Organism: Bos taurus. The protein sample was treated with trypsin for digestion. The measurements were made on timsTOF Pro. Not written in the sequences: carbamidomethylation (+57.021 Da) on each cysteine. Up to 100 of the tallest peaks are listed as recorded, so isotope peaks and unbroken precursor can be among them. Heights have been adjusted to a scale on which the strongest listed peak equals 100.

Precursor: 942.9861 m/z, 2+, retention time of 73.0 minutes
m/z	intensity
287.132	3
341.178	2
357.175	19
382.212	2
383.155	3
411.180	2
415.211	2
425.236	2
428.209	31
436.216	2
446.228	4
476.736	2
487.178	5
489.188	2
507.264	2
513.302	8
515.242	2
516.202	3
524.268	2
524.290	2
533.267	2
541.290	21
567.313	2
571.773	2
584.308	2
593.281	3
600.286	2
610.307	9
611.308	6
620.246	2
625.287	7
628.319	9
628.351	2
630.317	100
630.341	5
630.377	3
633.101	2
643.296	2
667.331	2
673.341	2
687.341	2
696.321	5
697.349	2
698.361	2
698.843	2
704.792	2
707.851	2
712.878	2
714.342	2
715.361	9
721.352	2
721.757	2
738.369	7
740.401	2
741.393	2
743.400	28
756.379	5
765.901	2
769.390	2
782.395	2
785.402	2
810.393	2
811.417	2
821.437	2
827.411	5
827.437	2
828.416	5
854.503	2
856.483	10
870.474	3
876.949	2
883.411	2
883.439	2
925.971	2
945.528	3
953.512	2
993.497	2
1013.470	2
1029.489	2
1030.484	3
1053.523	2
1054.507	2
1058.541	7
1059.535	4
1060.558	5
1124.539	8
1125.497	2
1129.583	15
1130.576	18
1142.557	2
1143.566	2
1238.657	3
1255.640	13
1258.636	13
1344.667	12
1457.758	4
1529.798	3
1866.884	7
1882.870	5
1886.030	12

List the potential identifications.
DQLALSQADSLLPSEAAR
Estimated probability: 0.99
Other possibilities: none

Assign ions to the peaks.
y6 630.317
b4 428.209
y7 743.400
b5 541.290
b3 357.175
y11 1129.583
b12 1255.640
y13 1344.667
y8 856.483
b6-H2O 610.307
b6 628.319
a5 513.302
b11-H2O 1124.539
y10 1058.541
b7-H2O 738.369
b6-H2O 13C 611.308
b7 756.379
y4 446.228
y10 13C 1059.535
y14 1457.758
SQA internal 287.132
y16++ 821.437
b4-NH3 411.180
b11 13C 1143.566
b10 1029.489
b8-NH3 810.393
y17-NH3++ 876.949
b11 1142.557
b5-NH3 524.268
y5 533.267
b8 827.437

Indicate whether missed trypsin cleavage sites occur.
None were missed.

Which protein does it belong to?
Translocase of inner mitochondrial membrane 29 (TIMM29, G3N3L6), residues 257 to 274; it is shared, with other genes numbering 1.

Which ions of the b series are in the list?
b3, b4, b5, b6, b7, b8, b10, b11 and b12.